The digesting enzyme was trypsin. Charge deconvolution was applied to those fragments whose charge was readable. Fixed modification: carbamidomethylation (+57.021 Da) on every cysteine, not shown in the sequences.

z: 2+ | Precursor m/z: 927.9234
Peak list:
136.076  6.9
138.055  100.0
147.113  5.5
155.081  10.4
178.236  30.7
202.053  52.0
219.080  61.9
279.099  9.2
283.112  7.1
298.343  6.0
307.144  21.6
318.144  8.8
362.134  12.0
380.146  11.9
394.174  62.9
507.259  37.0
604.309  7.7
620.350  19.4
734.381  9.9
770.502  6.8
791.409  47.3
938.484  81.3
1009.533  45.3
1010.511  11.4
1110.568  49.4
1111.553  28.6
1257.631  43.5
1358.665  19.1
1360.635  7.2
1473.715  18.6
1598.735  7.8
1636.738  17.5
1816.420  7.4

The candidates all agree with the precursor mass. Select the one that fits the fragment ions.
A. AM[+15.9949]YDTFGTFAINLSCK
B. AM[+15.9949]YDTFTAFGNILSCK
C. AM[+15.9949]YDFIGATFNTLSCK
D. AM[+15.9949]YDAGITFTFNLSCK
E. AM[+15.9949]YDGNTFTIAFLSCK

The answer is B. Matching b and y ions: 11 for A, 15 for B, 8 for C, 8 for D and 8 for E.

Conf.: 0.99
Annotated peaks: 938.484 -> y8, 394.174 -> y3, 219.080 -> b2, 1110.568 -> y10, 791.409 -> y7, 1009.533 -> y9, 1257.631 -> y11, 507.259 -> y4, 307.144 -> y2, 620.350 -> y5, 1358.665 -> y12, 1473.715 -> y13, 1636.738 -> y14, 362.134 -> YDT-H2O internal, 380.146 -> YDT internal, 155.081 -> b2-CH4SO, 734.381 -> y6, 279.099 -> YD internal, 318.144 -> b3-CH4SO, 136.076 -> immonium Y, 147.113 -> y1